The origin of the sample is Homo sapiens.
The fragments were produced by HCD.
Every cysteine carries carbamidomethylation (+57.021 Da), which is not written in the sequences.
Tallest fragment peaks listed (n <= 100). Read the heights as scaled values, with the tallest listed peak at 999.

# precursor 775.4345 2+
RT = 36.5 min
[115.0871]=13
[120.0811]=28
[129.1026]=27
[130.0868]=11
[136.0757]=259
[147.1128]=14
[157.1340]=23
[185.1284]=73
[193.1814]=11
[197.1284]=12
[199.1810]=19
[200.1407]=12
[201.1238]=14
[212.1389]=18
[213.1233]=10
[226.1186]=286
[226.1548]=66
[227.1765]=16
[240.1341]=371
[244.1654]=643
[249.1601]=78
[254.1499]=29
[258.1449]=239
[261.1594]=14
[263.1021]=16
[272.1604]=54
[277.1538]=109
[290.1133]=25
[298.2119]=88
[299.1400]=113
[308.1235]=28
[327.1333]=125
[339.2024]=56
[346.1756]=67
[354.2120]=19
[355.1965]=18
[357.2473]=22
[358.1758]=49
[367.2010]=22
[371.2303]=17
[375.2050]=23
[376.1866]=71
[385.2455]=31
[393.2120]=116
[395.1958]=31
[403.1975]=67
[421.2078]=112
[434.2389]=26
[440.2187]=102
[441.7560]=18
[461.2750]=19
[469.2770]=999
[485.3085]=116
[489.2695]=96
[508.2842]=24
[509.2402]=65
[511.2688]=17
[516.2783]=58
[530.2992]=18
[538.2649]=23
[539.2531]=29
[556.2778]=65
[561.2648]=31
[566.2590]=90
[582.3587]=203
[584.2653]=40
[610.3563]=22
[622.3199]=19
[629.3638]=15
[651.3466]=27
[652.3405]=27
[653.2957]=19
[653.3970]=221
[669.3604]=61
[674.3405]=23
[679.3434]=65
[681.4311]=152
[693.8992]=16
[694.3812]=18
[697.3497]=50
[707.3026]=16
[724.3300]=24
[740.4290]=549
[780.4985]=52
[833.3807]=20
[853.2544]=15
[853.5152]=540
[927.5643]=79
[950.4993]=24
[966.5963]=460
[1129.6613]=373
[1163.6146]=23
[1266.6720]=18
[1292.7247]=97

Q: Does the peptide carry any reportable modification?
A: Negative.

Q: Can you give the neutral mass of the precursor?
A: Using (m/z − 1.00728) × 2, the mass is 1548.854 Da.

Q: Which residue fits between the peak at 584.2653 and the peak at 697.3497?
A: Gap: 113.0844 | Match: leucine or isoleucine (L/I) | Residue mass: 113.0841

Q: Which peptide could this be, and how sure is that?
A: GSLYYLLSALPQPK
Estimated probability: 99%
Alternative assignments: none

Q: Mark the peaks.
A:
* 129.1026 = y1-H2O
* 130.0868 = y1-NH3
* 136.0757 = Imm-Y
* 147.1128 = y1
* 157.1340 = internal AL-CO
* 185.1284 = internal AL
* 199.1810 = internal LL-CO
* 201.1238 = internal SL
* 226.1186 = internal PQ
* 226.1548 = y2-H2O
* 227.1765 = internal LL
* 240.1341 = b3-H2O
* 244.1654 = y2
* 249.1601 = internal LY-CO
* 254.1499 = internal LSA-H2O
* 258.1449 = b3
* 272.1604 = internal LSA
* 277.1538 = internal LY
* 299.1400 = internal YY-CO
* 327.1333 = internal YY
* 339.2024 = internal LPQ
* 354.2120 = y3-H2O
* 355.1965 = y3-NH3
* 385.2455 = internal LLSA
* 393.2120 = a4
* 403.1975 = b4-H2O
* 421.2078 = b4
* 440.2187 = internal LYY
* 469.2770 = y4
* 556.2778 = a5
* 566.2590 = b5-H2O
* 582.3587 = y5
* 584.2653 = b5
* 653.3970 = y6
* 669.3604 = a6
* 679.3434 = b6-H2O
* 697.3497 = b6
* 740.4290 = y7
* 853.5152 = y8
* 950.4993 = b9-H2O
* 966.5963 = y9
* 1129.6613 = y10
* 1292.7247 = y11